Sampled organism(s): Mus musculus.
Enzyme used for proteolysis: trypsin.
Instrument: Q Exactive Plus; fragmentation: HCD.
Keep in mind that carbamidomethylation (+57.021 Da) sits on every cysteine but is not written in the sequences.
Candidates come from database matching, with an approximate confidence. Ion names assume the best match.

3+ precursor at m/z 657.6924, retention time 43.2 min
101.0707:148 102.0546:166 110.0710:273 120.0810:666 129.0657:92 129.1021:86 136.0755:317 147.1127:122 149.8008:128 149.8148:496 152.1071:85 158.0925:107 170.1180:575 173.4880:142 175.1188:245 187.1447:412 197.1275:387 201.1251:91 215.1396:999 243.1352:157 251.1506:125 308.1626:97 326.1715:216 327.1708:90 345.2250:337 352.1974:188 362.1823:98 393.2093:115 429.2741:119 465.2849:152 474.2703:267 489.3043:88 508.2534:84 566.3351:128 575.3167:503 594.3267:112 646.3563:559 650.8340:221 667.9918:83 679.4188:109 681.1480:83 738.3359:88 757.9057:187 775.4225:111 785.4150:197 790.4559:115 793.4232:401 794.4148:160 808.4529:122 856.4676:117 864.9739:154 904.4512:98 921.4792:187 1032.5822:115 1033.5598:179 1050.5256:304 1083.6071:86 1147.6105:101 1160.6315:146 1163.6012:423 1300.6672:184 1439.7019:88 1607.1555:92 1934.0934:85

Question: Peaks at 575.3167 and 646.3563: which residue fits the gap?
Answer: Difference 71.0396, in line with alanine (A) (residue mass 71.0371).

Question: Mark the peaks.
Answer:
175.12	y1
345.23	y3
474.27	y4
575.32	y5
646.36	y6
793.42	y7
921.48	y8
1050.53	y9
1163.60	y10
1300.67	y11
650.83	y11++
757.91	y12++
864.97	y14++
243.14	b2
808.45	b6
158.09	y1-NH3
775.42	y7-H2O
904.45	y8-NH3
856.47	y14-NH3++
326.17	b3-H2O
790.46	b6-H2O
1032.58	b8-H2O
1033.56	b8-NH3
1160.63	b9-H2O
102.05	a1
215.14	a2
251.15	int HL
352.20	int K[+86.0368]H
429.27	int TLK[+86.0368]
465.28	int LK[+86.0368]H
508.25	int HLEQ
566.34	int TLK[+86.0368]H
594.33	int K[+86.0368]HLE
101.07	imm Q
110.07	imm H
120.08	imm F

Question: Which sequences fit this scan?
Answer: EITLK[+86.0368]HLEQFATEGLR (0.90)